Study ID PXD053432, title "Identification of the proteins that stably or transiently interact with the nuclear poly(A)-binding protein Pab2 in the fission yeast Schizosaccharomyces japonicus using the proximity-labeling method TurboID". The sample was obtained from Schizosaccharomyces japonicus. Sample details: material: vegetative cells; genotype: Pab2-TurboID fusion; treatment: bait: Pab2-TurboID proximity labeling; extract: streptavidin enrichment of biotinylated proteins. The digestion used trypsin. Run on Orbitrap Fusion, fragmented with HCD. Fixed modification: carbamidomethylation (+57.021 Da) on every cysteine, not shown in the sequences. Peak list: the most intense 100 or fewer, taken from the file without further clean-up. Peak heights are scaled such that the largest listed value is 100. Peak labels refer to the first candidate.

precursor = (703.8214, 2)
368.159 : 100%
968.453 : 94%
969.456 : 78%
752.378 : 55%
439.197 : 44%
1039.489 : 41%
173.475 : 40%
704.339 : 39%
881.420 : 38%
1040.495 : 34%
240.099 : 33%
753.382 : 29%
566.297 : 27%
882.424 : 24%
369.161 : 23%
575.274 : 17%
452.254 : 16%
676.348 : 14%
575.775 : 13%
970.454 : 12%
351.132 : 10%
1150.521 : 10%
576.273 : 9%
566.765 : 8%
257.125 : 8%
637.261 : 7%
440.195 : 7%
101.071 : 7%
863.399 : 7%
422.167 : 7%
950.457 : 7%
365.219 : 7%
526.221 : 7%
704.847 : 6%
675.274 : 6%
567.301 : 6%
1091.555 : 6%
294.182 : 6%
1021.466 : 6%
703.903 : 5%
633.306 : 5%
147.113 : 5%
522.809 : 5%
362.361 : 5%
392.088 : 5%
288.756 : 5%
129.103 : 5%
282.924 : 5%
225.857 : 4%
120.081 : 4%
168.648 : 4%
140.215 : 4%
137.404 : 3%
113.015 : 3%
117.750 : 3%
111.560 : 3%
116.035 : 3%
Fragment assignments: y1 +K (147.113), y2 +F (294.182), y3 +A (365.219), y4 +S (452.254), y5 +N (566.297), y6 +W (752.378), y7 +E (881.420), y8 +S (968.453), y9 +A (1039.489), b2 +(pyro)-QQ (240.099), b3 +Q (368.159), b4 +A (439.197), y1-18 (129.103), y10-17 (1150.521), y10-18^2+ (575.274), b3-17 (351.132), b4-17 (422.167), b6-18 (637.261), int. QQ (257.125), immonium Q (101.071), immonium F (120.081), b3 isotope (369.161), y5 isotope (567.301), y10-18^2+ isotope (575.775), y10-18^2+ 2nd isotope (576.273), y6 isotope (753.382), y7 isotope (882.424), y8 isotope (969.456), y8 2nd isotope (970.454), y9 isotope (1040.495)
Candidates, best first:
1) (pyro)-QQQASEWNSAFK [99%]
Molecular formula: C62H87N17O21
Calculated monoisotopic mass: 1405.6262 Da
Share of listed intensity explained: 78%
Cleavages seen: 10 of 11
Observed mass: 1405.628 Da
Order not shown by the fragments: Q1-Q2